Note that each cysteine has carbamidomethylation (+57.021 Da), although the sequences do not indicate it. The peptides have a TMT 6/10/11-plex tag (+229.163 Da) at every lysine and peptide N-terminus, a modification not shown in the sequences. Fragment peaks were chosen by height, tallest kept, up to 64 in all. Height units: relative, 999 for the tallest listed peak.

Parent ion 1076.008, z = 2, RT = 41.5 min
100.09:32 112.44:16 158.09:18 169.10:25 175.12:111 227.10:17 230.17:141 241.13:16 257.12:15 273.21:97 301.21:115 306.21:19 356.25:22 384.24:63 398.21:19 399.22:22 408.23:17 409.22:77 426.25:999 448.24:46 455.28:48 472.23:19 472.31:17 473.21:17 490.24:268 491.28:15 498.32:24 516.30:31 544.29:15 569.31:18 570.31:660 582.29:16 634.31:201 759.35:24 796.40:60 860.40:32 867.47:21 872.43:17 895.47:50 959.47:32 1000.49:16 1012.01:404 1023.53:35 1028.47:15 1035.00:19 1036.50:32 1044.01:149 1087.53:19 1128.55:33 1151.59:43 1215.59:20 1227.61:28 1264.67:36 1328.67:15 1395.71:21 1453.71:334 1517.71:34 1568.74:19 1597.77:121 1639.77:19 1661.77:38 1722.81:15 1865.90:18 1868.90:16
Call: AM[Oxidation]ADPEVQQIMSDPAM[Oxidation]R
ID confidence: high
Mods: oxidation on M2 and oxidation on M16; Molecular formula: C85[13C]4H148N23[15N]O31S3; Explained intensity: 81%; Bonds covered: 10 of 16; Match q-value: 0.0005; Residues the ladder does not order: A3-D4, P5-E6, M11-D13, P14-M16
Explained peaks: y1-NH3 (158.09); y1 (175.12); cleaved tag (230.17); a1 (273.21); b1 (301.21); b2-CH4SO (384.24); y4-CH4SO (426.25); b2 (448.24); b3-CH4SO (455.28); y4-H2O (472.23); y4-NH3 (473.21); y4 (490.24); a3 (491.28); b4-CH4SO (570.31); PEVQQ internal (582.29); b4 (634.31); y7-CH4SO (759.35); b6-CH4SO (796.40); b6 (860.40); y8-CH4SO (872.43); b7-CH4SO (895.47); b7 (959.47); y9-CH4SO (1000.49); b8-CH4SO (1023.53); prec-CH4SO++ (1044.01); b8 (1087.53); y10-CH4SO (1128.55); b9-CH4SO (1151.59); b9 (1215.59); y11-CH4SO (1227.61); b10-CH4SO (1264.67); b10 (1328.67); b11-CH4SO (1395.71); y13-CH4SO (1453.71); y13 (1517.71); y14-CH4SO (1568.74); b13-CH4SO (1597.77); y15-CH4SO (1639.77); b13 (1661.77)

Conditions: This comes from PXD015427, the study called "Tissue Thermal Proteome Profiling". The sample was obtained from Rattus norvegicus. Protein cleavage by trypsin. MS2 spectra: HCD, acquired on Q Exactive.